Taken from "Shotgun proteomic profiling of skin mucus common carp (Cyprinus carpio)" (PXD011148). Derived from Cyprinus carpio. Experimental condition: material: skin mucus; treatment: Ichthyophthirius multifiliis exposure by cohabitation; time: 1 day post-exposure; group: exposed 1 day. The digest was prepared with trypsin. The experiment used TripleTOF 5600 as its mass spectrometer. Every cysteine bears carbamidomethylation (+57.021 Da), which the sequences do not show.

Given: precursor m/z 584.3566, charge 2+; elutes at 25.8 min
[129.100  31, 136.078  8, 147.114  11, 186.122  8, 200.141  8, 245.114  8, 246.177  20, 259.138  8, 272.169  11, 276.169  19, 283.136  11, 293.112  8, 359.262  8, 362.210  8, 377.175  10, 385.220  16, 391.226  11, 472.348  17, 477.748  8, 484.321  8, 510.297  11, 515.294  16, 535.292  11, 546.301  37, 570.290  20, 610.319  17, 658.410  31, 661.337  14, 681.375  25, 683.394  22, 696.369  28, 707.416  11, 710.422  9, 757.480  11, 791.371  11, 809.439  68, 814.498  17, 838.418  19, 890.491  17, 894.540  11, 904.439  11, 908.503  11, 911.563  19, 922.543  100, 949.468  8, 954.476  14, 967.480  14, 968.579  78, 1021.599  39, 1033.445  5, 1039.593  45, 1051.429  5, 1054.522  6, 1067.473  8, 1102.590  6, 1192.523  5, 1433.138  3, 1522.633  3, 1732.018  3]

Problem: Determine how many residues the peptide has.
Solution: Its length is 12 residues.

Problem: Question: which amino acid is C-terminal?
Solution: K, that is, lysine.

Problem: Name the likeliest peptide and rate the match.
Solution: KAGPGVGELIVK, confident, 99%

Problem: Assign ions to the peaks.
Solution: 147.114 (y1), 246.177 (y2), 359.262 (y3), 472.348 (y4), 658.410 (y6), 757.480 (y7), 814.498 (y8), 911.563 (y9), 968.579 (y10), 200.141 (b2), 510.297 (b6), 696.369 (b8), 809.439 (b9), 922.543 (b10), 1021.599 (b11), 894.540 (y9-17)